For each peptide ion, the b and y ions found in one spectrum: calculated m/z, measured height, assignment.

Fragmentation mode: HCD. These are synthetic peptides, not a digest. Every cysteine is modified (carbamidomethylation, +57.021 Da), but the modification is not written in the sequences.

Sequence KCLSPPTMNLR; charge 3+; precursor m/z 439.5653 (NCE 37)
(175.119, 85) y1
(245.128, 10) b4^2
(267.147, 3) y4^2
(288.203, 24) y2
(289.133, 16) b2
(293.655, 3) b5^2
(366.197, 5) y6^2
(402.246, 48) y3
(414.723, 5) y7^2
(489.249, 100) b4
(533.286, 81) y4
(586.302, 22) b5
(634.334, 90) y5
(731.387, 77) y6

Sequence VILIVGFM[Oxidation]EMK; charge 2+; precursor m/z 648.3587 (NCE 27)
(147.113, 12) y1
(213.160, 83) b2
(326.244, 100) b3
(429.198, 4) y7^2
(439.328, 23) b4
(538.396, 5) b5
(542.282, 5) y9^2
(554.231, 7) y4
(701.300, 9) y5
(758.321, 53) y6
(857.390, 59) y7
(970.474, 35) y8
(1083.558, 43) y9

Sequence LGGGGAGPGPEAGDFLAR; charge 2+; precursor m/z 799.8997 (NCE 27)
(171.113, 6) b2
(175.119, 38) y1
(228.134, 48) b3
(246.156, 10) y2
(342.177, 55) b5
(413.214, 24) b6
(470.236, 14) b7
(488.248, 15) y9^2
(506.309, 24) y4
(565.285, 52) y11^2
(593.796, 61) y12^2
(624.310, 10) b9
(629.315, 12) y13^2
(678.357, 24) y6
(714.847, 16) y16^2
(743.358, 20) y17^2
(749.394, 23) y7
(850.405, 9) b11
(975.489, 47) y9
(1032.511, 26) y10
(1129.564, 100) y11
(1186.585, 85) y12
(1257.622, 10) y13

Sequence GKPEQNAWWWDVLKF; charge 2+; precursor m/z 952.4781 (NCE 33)
(166.086, 6) y1
(186.124, 34) b2
(283.176, 3) b3
(294.181, 100) y2
(407.265, 30) y3
(412.219, 4) b4
(506.334, 13) y4
(549.262, 3) b9^2
(621.361, 21) y5
(642.301, 2) b10^2
(654.321, 5) b6
(699.815, 13) b11^2
(725.358, 13) b7
(807.440, 22) y6
(859.920, 35) y13^2
(911.437, 27) b8
(993.519, 28) y7
(1097.516, 23) b9
(1179.599, 21) y8
(1250.636, 9) y9
(1283.596, 7) b10
(1364.679, 15) y10
(1398.623, 21) b11
(1492.737, 7) y11
(1497.691, 15) b12
(1610.775, 9) b13
(1621.780, 4) y12
(1718.833, 11) y13

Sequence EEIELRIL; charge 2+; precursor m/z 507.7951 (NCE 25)
(132.102, 11) y1
(245.186, 10) y2
(259.092, 36) b2
(322.211, 2) y5^2
(372.177, 5) b3
(378.753, 35) y6^2
(385.706, 1) b6^2
(401.287, 50) y3
(442.248, 1) b7^2
(443.274, 1) y7^2
(501.219, 2) b4
(514.371, 73) y4
(614.303, 1) b5
(643.414, 100) y5
(756.498, 50) y6
(770.404, 4) b6
(883.488, 2) b7
(885.540, 2) y7

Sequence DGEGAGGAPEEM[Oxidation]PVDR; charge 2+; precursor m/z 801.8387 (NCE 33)
(173.056, 6) b2
(175.119, 26) y1
(290.146, 3) y2
(302.098, 8) b3
(359.120, 9) b4
(430.157, 4) b5
(486.267, 29) y4
(494.724, 31) y8^2
(544.200, 4) b7
(615.237, 5) b8
(633.302, 8) y5
(762.345, 6) y6
(988.440, 100) y8
(1059.478, 7) y9
(1116.499, 12) y10
(1173.521, 34) y11
(1244.558, 6) y12
(1301.579, 5) y13

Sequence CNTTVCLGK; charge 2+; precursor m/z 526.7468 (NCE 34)
(147.113, 42) y1
(204.134, 87) y2
(275.081, 35) b2
(317.218, 52) y3
(376.129, 15) b3
(477.176, 4) b4
(477.249, 100) y4
(576.317, 58) y5
(677.365, 54) y6
(778.413, 66) y7
(892.456, 16) y8

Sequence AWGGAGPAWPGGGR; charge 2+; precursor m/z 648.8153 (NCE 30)
(175.119, 3) y1
(232.140, 3) y2
(258.124, 28) b2
(289.162, 1) y3
(315.145, 4) b3
(346.183, 5) y4
(372.167, 8) b4
(399.206, 9) y8^2
(427.717, 5) y9^2
(443.236, 100) y5
(491.746, 1) y11^2
(500.225, 7) b6
(520.257, 3) y12^2
(597.278, 5) b7
(613.297, 2) y13^2
(629.315, 17) y6
(668.315, 5) b8
(700.353, 4) y7
(797.405, 48) y8
(854.427, 60) y9
(925.464, 14) y10
(982.485, 13) y11
(1039.507, 78) y12

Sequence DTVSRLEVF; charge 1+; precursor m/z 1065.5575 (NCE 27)
(403.182, 3) b4
(559.283, 16) b5
(672.367, 5) b6
(801.410, 38) b7
(849.483, 3) y7
(900.479, 31) b8
(950.531, 100) y8

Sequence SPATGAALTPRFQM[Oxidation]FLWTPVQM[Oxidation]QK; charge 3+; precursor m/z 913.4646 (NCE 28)
(147.113, 14) y1
(185.092, 70) b2
(256.129, 71) b3
(357.177, 33) b4
(414.198, 12) b5
(422.207, 19) y3
(485.235, 35) b6
(550.265, 22) y4
(556.273, 26) b7
(669.357, 20) b8
(746.387, 100) y6
(847.434, 41) y7
(936.468, 16) y14^2
(984.995, 31) y15^2
(1033.514, 50) y8
(1035.519, 34) y16^2
(1092.061, 41) y17^2
(1127.579, 45) y18^2
(1163.098, 16) y19^2
(1191.609, 41) y20^2
(1242.132, 17) y21^2
(1277.651, 21) y22^2

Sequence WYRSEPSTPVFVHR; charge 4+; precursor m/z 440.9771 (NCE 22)
(156.593, 2) y2^2
(175.119, 13) y1
(206.127, 7) y3^2
(252.150, 3) y6^3
(279.661, 29) y4^2
(312.178, 31) y2
(347.194, 41) y9^3
(361.666, 21) b5^2
(377.722, 66) y6^2
(410.193, 5) b6^2
(411.246, 46) y3
(428.245, 18) y7^2
(453.709, 3) b7^2
(471.253, 8) y12^3
(471.761, 6) y8^2
(504.233, 32) b8^2
(520.288, 47) y9^2
(525.607, 39) y13^3
(552.759, 9) b9^2
(558.315, 100) y4
(593.283, 4) b4
(602.293, 8) b10^2
(657.383, 10) y5
(675.828, 2) b11^2
(722.326, 23) b5
(754.436, 21) y6
(906.410, 2) b7
(1007.458, 6) b8

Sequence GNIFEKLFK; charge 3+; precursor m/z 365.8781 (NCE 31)
(147.113, 74) y1
(172.072, 53) b2
(204.136, 2) y3^2
(268.184, 7) y4^2
(285.156, 2) b3
(294.181, 89) y2
(332.705, 17) y5^2
(406.239, 100) y6^2
(407.265, 62) y3
(462.781, 10) y7^2
(535.360, 58) y4
(664.403, 85) y5
(811.471, 67) y6